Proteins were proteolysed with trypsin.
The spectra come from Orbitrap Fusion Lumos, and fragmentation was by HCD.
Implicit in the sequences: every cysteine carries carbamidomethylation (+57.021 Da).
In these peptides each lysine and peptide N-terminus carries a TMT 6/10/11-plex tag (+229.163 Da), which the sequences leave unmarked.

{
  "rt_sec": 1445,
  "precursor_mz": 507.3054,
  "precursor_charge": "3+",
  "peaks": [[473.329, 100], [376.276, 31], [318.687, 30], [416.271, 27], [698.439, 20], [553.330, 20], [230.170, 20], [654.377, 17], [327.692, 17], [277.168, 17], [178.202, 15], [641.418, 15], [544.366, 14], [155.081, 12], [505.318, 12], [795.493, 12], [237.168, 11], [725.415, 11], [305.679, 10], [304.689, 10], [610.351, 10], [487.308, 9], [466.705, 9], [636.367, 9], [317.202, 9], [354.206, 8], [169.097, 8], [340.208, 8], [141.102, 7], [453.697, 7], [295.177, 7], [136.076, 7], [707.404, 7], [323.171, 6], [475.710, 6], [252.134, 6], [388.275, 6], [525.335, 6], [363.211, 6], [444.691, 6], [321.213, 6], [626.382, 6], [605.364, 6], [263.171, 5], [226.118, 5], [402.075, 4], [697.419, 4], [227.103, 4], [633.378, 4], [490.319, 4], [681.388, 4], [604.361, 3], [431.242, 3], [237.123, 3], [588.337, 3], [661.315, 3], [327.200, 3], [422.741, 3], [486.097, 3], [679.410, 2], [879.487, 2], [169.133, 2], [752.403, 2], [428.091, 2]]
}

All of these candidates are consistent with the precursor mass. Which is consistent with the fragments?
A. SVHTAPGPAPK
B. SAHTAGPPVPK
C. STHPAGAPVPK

A, that is, SVHTAPGPAPK. Match counts for b and y ions: 17 for A, 4 for B and 4 for C.

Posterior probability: 0.99
Labelled peaks: 141.102 int(AP-CO), 155.081 int(PG), 169.097 int(AP), 226.118 int(APG), 230.170 intact tag, 237.168 y2^2, 252.134 int(PGP), 277.168 b3^2, 317.202 b1, 318.687 b4-H2O^2, 321.213 y4^2, 323.171 int(APGP), 327.692 b4^2, 354.206 b5-H2O^2, 363.211 b5^2, 376.276 y1, 388.275 a2, 416.271 b2, 431.242 b7-H2O^2, 473.329 y2, 525.335 a3, 544.366 y3, 553.330 b3, 626.382 a4, 636.367 b4-H2O, 641.418 y4, 654.377 b4, 697.419 a5, 698.439 y5, 707.404 b5-H2O, 725.415 b5, 795.493 y6, 879.487 b7